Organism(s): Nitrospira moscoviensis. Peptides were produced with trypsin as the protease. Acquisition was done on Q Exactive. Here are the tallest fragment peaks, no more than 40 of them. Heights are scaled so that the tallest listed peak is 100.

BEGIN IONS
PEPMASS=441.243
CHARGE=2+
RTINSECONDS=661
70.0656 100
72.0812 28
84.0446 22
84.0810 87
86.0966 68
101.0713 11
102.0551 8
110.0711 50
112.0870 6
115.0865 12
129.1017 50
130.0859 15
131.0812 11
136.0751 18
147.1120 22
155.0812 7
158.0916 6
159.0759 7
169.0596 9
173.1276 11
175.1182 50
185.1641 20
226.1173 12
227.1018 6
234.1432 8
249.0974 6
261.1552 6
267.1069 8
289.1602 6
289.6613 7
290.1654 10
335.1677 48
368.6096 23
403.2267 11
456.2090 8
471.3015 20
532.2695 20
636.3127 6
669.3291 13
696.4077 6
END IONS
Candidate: LVHEIDR (99%)
Modifications: none
Chemical formula: C38H64N12O12
Order taken from the database: L1-V2, I5-D6
Peak annotations: V immonium (72.0812); E-H2O immonium (84.0446); L/I immonium (86.0966); E immonium (102.0551); H immonium (110.0711); R-NH3 immonium (112.0870); y1-NH3 (158.0916); y1 (175.1182); a2 (185.1641); y5++ (335.1677); y3 (403.2267); y4 (532.2695); y5 (669.3291)